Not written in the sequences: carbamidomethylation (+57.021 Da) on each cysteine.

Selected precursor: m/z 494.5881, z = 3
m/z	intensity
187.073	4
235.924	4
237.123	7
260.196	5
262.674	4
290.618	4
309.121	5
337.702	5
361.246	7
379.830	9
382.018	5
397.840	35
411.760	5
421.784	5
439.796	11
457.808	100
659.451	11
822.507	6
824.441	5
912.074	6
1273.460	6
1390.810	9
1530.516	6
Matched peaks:
260.196  y(2)
361.246  y(3)
659.451  y(6)
822.507  y(7)
411.760  y(7)²⁺
187.073  b(2)
Suggested sequence: EGEGDATYGKLTLK - 90%
PTMs: none | Theoretical neutral mass: 1480.7409 Da | Explained intensity: 15% | Backbone bonds with an ion: 5 of 13 | Neutral mass: 1480.742 Da | Residues the ladder does not order: E1-G2, E3-T7, G9-L11, L13-K14

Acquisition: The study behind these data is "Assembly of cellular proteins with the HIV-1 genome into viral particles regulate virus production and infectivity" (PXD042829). The sample under study is from Homo sapiens. Recorded for this sample: strain: Jurkat Flp-In T-REx; material: GFP-trap immunoprecipitate from cell lysate. The peptides come from proteins digested with trypsin. The experiment used Q Exactive as its mass spectrometer. The software merged each recognised isotope cluster into one peak at charge 1.